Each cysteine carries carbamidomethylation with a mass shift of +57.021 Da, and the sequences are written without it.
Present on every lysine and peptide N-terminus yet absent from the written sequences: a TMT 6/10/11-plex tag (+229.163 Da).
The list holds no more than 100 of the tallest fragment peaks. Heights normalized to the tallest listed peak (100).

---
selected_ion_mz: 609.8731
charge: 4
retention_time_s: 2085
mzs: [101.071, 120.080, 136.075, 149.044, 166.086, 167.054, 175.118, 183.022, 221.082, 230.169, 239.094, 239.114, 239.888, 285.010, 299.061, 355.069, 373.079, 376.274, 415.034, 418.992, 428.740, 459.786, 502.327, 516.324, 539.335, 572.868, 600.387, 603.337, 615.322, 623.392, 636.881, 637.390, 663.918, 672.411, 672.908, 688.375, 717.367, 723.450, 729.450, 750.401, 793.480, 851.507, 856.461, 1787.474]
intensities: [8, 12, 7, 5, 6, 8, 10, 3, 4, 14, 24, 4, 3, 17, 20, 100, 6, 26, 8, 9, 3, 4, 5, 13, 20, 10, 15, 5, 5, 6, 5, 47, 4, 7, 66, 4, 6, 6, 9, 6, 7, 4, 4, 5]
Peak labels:
mz,ion
376.274,y1 +K
539.335,y2 +Y
723.450,y4 +IA
851.507,y5 +Q
459.786,b4++
516.324,b5++ +L
572.868,b6++ +L
637.390,b7++ +E
672.908,b8++ +A
729.450,b9++ +I
793.480,b10++ +Q
101.071,imm Q
136.075,imm Y
230.169,cleaved tag
Leading candidate: TKETLLEAIQQIAYK, confident
Mods: only the fixed ones
Formula: C103[13C]12H193N22[15N]3O31
Calculated monoisotopic mass: 2435.4608 Da
Precursor error: +1.0 ppm
Share of listed intensity explained: 43%
Cleavages seen: 10 of 14
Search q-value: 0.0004
Protein match: Collagen alpha-1(XIV) chain (COL14A1, P32018)
Neutral mass: 2435.463 Da
Order taken from the database: T1-T4, I12-A13

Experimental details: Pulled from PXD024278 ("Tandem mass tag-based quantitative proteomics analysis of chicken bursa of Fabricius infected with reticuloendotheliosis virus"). The specimen is from Gallus gallus. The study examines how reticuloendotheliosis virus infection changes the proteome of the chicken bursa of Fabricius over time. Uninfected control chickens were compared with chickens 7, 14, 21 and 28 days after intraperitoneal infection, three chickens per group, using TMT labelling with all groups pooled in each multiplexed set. Recorded for this sample: strain: specific-pathogen-free chicken; material: bursa of Fabricius; fraction: 5. Proteins were proteolysed with trypsin. Recorded with HCD fragmentation (instrument: Q Exactive Plus).